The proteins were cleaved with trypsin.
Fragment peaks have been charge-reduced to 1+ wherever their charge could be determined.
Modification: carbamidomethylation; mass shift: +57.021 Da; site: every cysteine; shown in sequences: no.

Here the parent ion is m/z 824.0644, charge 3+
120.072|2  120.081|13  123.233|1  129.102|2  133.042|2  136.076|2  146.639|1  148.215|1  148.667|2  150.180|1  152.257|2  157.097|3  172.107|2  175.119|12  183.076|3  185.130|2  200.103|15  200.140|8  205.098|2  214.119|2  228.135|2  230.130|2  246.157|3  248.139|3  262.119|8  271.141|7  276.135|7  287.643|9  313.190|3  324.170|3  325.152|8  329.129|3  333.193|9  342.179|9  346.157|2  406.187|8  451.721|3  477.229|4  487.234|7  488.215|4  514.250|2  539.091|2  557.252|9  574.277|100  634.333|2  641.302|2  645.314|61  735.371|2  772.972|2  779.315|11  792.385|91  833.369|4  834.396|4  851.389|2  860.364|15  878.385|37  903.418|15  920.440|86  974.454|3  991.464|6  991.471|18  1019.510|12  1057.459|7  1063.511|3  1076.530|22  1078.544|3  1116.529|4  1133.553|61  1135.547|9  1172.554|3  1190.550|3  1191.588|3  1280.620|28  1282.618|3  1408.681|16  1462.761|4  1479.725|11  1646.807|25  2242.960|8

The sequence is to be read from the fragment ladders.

The precursor m/z of 824.0644 at charge 3+ translates to a neutral mass of 2469.171 Da.

Reading from the C-terminal end, the y series starts at water plus a proton (19.018):
y1 175.119: +156.101 = R
y2 246.157: +71.038 = A
y3 406.187: +160.030 = C(+57.02)
y4 477.229: +71.042 = A
y5 574.277: +97.048 = P
y6 645.314: +71.037 = A
y7 792.385: +147.071 = F
y8 920.440: +128.055 = Q
y9 1019.510: +99.070 = V
y10 1076.530: +57.020 = G
y11 1133.553: +57.023 = G
y12 1280.620: +147.067 = F
y13 1408.681: +128.061 = Q
y14 1479.725: +71.044 = A
Subtract the last y ion from the whole peptide (MH+): 990.45 = an unread stretch

b series, reading in from the N-terminus, initial value a proton (1.007):
b2 200.103: +199.096 = a gap, perhaps A + Q
b3 271.141: +71.038 = A
b4 342.179: +71.038 = A
b? 779.315: +437.136 = an unread stretch
b? 878.385: +99.070 = V
b? 991.464: +113.079 = L/I

These singly charged ions give only part of the sequence: <199.096>AA<437.136>VLAQFGGVQFAPACAR. Read L as L or I.

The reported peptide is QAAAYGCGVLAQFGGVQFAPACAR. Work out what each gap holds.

The gap of 199.096 is QA, calculated 199.096.
The gap of 437.136 is YGC(+57.02)G, calculated 437.137.
The whole peptide comes to 2469.168 Da, against 2469.171 measured.

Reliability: 0.99
Ion assignments:
175.119 → y1+
246.157 → y2+
406.187 → y3+
477.229 → y4+
574.277 → y5+
287.643 → y5++
645.314 → y6+
792.385 → y7+
920.440 → y8+
1019.510 → y9+
1076.530 → y10+
1133.553 → y11+
1280.620 → y12+
1408.681 → y13+
1479.725 → y14+
200.103 → b2+
271.141 → b3+
342.179 → b4+
779.315 → b8+
878.385 → b9+
991.464 → b10+
557.252 → y5-NH3+
903.418 → y8-NH3+
1116.529 → y11-NH3+
183.076 → b2-NH3+
324.170 → b4-H2O+
325.152 → b4-NH3+
487.234 → b5-H2O+
488.215 → b5-NH3+
860.364 → b9-H2O+
1172.554 → b12-H2O+
172.107 → a2+
129.102 → internal-GV-CO
157.097 → internal-GV
185.130 → internal-LA
200.140 → internal-VQ-CO
205.098 → internal-FG
214.119 → internal-AAA
228.135 → internal-VQ
248.139 → internal-QF-CO
262.119 → internal-FGG
276.135 → internal-QF
313.190 → internal-LAQ
329.129 → internal-PAC
120.081 → imm. F
133.042 → imm. C(cam)
136.076 → imm. Y